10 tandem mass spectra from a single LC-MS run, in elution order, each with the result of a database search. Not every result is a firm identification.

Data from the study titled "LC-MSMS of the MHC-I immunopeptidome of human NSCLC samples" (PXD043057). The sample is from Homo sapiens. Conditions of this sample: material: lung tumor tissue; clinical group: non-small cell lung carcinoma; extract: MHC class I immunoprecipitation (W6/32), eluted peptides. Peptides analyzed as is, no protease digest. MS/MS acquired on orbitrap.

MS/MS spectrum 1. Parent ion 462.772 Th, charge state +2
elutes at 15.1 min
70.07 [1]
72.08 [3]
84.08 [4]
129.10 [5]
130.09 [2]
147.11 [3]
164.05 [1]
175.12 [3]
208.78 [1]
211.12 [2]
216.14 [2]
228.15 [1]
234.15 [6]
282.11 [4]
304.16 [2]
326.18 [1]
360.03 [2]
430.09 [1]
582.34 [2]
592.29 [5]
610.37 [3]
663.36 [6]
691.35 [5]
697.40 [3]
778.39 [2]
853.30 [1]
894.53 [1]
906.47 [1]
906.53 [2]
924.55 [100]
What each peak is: y1 +R = 175.12; y6 = 610.37; y7 +S = 697.40; b2 +AR = 228.15; b6 = 582.34; y3-NH3 = 326.18; b2-NH3 = 211.12; parent = 924.55; imm P = 70.07; imm V = 72.08
Likeliest peptide: ARSPVAPAR (confidence 90%)
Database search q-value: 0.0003
Source protein: Transcription factor MafG (MAFG, O15525)
Residues whose order the peaks leave open: A1-R2, P4-A6, P7-A8

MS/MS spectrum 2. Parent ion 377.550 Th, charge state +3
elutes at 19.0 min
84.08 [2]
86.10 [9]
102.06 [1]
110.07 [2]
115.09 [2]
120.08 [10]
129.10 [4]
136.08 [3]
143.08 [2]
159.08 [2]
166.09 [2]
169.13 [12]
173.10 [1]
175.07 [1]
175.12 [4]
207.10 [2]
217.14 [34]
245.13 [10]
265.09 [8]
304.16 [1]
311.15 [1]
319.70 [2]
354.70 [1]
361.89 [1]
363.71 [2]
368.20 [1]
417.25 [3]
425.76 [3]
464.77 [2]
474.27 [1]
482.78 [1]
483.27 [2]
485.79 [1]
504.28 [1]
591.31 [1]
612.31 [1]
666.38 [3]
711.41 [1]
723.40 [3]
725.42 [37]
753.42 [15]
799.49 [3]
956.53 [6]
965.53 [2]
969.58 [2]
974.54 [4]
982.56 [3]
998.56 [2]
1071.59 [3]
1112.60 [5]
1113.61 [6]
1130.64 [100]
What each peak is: y1 +R = 175.12; y2 +E = 304.16; y3 +L = 417.25; y4 +S = 504.28; y5 +S = 591.31; y8 +RLN = 974.54; b8 = 956.53; parent = 1130.64; imm L/I = 86.10; imm E = 102.06
Likeliest peptide: RRLNSSLER (confidence 90%)
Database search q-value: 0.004
Source protein: Zinc finger FYVE domain-containing protein 26 (ZFYVE26, Q68DK2)
Residues whose order the peaks leave open: R2-N4

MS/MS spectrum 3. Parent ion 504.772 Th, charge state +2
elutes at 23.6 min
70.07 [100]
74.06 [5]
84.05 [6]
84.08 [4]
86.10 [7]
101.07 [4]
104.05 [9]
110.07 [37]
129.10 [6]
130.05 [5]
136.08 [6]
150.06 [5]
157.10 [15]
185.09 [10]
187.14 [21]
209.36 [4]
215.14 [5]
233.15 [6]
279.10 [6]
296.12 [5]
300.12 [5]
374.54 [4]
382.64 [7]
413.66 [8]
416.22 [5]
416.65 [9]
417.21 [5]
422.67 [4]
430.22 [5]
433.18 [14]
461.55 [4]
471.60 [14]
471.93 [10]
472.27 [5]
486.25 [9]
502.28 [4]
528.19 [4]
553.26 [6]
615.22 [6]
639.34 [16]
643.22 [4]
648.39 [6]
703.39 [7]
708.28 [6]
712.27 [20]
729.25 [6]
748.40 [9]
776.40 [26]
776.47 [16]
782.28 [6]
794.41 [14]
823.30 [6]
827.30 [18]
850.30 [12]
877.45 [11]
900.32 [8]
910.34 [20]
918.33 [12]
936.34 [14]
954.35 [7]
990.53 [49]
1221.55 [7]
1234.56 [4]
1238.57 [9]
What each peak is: y2 +TL = 233.15; y6 = 794.41; b2 +TI = 215.14; b4 +MR = 502.28; b5 +H = 639.34; b6 +H = 776.40; b7 +T = 877.45; b7-H2O++ = 430.22; a1 = 74.06; a2 = 187.14; a6 = 748.40; imm L/I = 86.10; imm M = 104.05; imm H = 110.07
Likeliest peptide: TIMRHHTL (confidence 95%)
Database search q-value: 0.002
Source protein: Transcriptional repressor p66-beta (GATAD2B, Q8WXI9)
Residues whose order the peaks leave open: T1-I2, M3-R4

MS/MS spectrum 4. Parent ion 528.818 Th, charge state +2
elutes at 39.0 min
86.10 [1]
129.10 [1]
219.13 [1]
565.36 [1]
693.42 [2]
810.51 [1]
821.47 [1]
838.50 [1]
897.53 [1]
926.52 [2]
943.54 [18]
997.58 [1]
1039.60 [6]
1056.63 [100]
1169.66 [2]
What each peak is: y2 +SL = 219.13; b7 = 838.50; b5-NH3 = 565.36; b6-NH3 = 693.42; b7-NH3 = 821.47; a7 = 810.51; parent = 1056.63; imm L/I = 86.10
Likeliest peptide: RRLGVQQSL (confidence 60%)

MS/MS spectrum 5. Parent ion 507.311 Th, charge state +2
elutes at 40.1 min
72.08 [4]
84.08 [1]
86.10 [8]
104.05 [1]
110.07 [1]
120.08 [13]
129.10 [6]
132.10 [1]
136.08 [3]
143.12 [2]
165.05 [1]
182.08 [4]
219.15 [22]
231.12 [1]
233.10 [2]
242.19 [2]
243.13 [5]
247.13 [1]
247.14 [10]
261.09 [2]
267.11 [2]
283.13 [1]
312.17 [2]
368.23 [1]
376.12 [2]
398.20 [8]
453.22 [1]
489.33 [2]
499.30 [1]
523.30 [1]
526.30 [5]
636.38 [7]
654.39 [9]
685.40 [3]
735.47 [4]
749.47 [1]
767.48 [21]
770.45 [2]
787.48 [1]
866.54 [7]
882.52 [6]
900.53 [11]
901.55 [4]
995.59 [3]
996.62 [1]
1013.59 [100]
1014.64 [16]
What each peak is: y1 +L = 132.10; y3 +HE = 398.20; y4 +K = 526.30; y5 +K = 654.39; y6 +I = 767.48; y7 +V = 866.54; b2 +FV = 247.14; b7 = 882.52; y2-H2O = 243.13; y5-H2O = 636.38; y6-H2O = 749.47; b6-H2O = 735.47; b6-H2O++ = 368.23; a2 = 219.15; int. IK = 242.19; int. HE = 267.11; int. KKHE = 523.30; imm V = 72.08; imm K-NH3 = 84.08; imm L/I = 86.10; imm H = 110.07; imm F = 120.08
Likeliest peptide: FVIKKHEL (confidence 99%)
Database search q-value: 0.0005
Source protein: General transcription factor II-I (GTF2I, P78347)
Residues whose order the peaks leave open: H6-E7

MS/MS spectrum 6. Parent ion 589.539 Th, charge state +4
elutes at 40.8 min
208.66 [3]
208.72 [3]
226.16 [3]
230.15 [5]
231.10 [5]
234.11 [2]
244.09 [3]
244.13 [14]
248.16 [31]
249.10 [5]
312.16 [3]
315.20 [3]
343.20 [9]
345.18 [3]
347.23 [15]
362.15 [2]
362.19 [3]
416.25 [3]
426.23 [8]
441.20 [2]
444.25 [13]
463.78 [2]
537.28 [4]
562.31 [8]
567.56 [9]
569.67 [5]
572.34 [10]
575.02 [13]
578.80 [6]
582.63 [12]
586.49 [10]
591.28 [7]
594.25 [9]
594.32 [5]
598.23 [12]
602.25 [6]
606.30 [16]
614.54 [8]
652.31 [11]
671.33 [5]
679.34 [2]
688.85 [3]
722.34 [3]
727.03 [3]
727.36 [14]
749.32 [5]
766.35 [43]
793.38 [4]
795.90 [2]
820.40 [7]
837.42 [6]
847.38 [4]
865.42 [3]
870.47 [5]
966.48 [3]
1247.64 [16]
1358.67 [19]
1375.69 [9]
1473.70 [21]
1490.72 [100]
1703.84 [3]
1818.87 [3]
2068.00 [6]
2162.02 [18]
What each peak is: y2 +TN = 234.11; y7 = 793.38; y12 = 1247.64; y13 +Q = 1375.69; y14 +D = 1490.72; y16 +NV = 1703.84; y17 +D = 1818.87; y18++ +L = 966.48; b5 = 537.28; b6 +D = 652.31; b7 +N = 766.35; b8 +V = 865.42; y13-NH3 = 1358.67; y13-H2O++ = 679.34; b7-NH3 = 749.32; b14-H2O = 1473.70; a8 = 837.42; int. PK = 226.16; int. DQ = 244.09
Likeliest peptide: SAQHLDNVDQTGPKAWKGSTTN (confidence 90%)
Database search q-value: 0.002
Source protein: Ribosomal RNA-processing protein 8 (RRP8, O43159)
Residues whose order the peaks leave open: S1-H4, T11-A15, W16-T20, T21-N22

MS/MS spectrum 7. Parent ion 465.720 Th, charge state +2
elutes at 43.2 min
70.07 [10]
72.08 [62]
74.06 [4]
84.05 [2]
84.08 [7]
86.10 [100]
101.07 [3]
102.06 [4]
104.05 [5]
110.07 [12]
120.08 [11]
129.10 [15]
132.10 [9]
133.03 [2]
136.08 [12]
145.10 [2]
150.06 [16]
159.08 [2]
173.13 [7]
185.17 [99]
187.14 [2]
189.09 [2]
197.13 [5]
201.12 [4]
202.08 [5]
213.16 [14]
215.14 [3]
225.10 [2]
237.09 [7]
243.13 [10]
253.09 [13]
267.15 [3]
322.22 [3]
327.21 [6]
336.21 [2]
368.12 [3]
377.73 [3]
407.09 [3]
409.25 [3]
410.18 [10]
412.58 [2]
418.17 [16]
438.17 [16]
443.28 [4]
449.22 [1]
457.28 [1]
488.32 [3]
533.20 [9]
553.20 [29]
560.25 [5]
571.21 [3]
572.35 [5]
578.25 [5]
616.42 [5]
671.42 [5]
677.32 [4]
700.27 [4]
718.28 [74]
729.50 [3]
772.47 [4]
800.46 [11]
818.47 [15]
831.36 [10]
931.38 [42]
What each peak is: y3 +HDF = 418.17; y4 +D = 533.20; y6 +GQ = 718.28; y7 +I = 831.36; b2 +VI = 213.16; y6-H2O = 700.27; a2 = 185.17; int. DH-CO = 225.10; int. DH = 253.09; int. DHD = 368.12; int. GQDH = 438.17; imm V = 72.08; imm Q-NH3 = 84.05; imm L/I = 86.10; imm Q = 101.07; imm H = 110.07; imm F = 120.08
Likeliest peptide: VIGQDHDF (confidence 90%)
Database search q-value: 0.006
Source protein: Nuclear autoantigen Sp-100 (SP100, P23497)
Residues whose order the peaks leave open: G3-Q4, H6-F8

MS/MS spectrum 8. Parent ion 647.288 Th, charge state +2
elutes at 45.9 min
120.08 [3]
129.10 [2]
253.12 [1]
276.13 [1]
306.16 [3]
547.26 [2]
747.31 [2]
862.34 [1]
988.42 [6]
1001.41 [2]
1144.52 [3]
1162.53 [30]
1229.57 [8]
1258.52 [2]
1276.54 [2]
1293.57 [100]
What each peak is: y2 +RM = 306.16; y5 +YYD = 747.31; y6 +D = 862.34; b2 +FQ = 276.13; b4 +RD = 547.26; b7 +YYD = 988.42; b8 +R = 1144.52; y7-NH3 = 1001.41; parent = 1293.57; imm F = 120.08
Likeliest peptide: FQRDYYDRM (confidence 90%)
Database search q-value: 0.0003
Source protein: Heterogeneous nuclear ribonucleoproteins C1/C2 (HNRNPC, P07910)
Residues whose order the peaks leave open: F1-Q2, Y5-D7

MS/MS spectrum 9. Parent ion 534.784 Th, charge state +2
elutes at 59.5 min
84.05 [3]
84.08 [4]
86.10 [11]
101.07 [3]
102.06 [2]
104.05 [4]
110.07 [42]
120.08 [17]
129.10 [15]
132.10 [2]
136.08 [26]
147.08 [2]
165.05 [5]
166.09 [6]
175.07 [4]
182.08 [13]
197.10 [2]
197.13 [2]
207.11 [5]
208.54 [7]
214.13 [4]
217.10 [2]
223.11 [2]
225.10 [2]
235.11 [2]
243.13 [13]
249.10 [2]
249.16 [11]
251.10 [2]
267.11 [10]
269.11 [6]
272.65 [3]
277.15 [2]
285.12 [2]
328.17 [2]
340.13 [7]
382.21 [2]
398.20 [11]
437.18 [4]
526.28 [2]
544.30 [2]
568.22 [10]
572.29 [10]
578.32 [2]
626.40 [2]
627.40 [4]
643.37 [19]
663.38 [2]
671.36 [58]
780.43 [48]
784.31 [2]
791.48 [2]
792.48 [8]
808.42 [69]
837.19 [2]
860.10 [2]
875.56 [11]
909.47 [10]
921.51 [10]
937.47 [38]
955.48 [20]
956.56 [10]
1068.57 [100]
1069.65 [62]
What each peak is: y1 +L = 132.10; y3 +HE = 398.20; b2 +GR = 214.13; b3 +N = 328.17; b5 +PF = 572.29; b6 +V = 671.36; b7 +H = 808.42; b8 +E = 937.47; y2-H2O = 243.13; b2-NH3 = 197.10; a5 = 544.30; a6 = 643.37; a7 = 780.43; a8 = 909.47; imm E-H2O = 84.05; imm L/I = 86.10; imm E = 102.06; imm H = 110.07; imm F = 120.08
Likeliest peptide: GRNPFVHEL (confidence 99%)
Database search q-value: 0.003
Source protein: Lysophosphatidylcholine acyltransferase 1 (LPCAT1, Q8NF37)
Residues whose order the peaks leave open: G1-R2, P4-F5

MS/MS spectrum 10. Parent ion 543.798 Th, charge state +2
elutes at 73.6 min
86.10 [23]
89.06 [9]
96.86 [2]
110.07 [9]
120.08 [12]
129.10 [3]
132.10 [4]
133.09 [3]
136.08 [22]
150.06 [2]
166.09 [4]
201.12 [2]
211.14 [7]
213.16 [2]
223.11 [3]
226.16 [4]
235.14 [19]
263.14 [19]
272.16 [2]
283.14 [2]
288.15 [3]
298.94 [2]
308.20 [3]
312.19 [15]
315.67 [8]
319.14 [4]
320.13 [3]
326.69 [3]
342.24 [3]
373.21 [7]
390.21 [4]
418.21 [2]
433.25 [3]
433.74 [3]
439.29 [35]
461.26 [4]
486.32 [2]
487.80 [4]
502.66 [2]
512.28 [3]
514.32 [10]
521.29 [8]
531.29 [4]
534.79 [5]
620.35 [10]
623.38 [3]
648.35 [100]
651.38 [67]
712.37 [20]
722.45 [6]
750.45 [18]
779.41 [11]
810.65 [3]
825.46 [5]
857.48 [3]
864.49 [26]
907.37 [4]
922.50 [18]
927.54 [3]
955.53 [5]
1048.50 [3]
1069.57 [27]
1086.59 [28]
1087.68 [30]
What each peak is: y1 +F = 166.09; y2 +G = 223.11; b2 +MR = 288.15; b4 +IL = 514.32; b5 +H = 651.38; b6 +V = 750.45; b7 +N = 864.49; b8++ +G = 461.26; y3-H2O = 319.14; y3-NH3 = 320.13; y4-H2O = 418.21; a4 = 486.32; a5 = 623.38; a6 = 722.45; parent-H2O++ = 534.79; parent = 1086.59; imm L/I = 86.10; imm H = 110.07; imm F = 120.08
Likeliest peptide: MRILHVNGF (confidence 99%)
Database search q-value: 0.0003
Residues whose order the peaks leave open: M1-R2